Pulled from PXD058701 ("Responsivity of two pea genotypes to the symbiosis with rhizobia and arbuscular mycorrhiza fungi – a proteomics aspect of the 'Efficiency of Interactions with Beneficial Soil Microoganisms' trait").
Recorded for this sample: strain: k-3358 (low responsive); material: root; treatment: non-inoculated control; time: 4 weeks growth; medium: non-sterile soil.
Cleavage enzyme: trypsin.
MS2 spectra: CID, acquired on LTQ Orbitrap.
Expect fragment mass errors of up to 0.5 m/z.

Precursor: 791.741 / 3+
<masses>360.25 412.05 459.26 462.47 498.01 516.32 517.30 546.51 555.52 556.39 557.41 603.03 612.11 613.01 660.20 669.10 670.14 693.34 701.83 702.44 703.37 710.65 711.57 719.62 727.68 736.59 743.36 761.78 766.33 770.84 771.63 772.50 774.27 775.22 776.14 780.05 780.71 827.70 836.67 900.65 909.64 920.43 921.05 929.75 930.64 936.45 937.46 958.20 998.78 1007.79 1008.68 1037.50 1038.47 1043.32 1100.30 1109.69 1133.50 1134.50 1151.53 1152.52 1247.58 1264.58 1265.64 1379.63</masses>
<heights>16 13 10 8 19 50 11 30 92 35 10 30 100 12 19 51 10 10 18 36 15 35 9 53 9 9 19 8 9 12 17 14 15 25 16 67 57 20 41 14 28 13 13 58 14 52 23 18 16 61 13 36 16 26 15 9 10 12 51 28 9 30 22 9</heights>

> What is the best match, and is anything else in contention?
{"RLTGKHETADINTFSWGVANR": "confident, 99%"}

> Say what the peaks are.
612.11: b11++, 555.52: b10++, 1007.79: b18++, 929.75: b16++, 719.62: b13++, 936.45: y8, 1151.53: y10, 669.10: b12++, 516.32: y5, 836.67: b15++, 1037.50: y9, 702.44: y6, 1264.58: y11, 603.03: b11-H2O++, 546.51: b10-H2O++, 909.64: y16++, 1152.52: y10 M+1, 937.46: y8 M+1, 1265.64: y11 M+1, 498.01: b9++, 958.20: b17++, 360.25: y3, 1038.47: y9 M+1, 703.37: y6 M+1, 1100.30: b20++ or y20-H2O++, 920.43: b16-H2O++, 1134.50: y10-NH3, 517.30: y5 M+1, 459.26: y4, 1133.50: y10-H2O, 693.34: b6, 1379.63: y12, 1247.58: y11-NH3, 462.47: b8++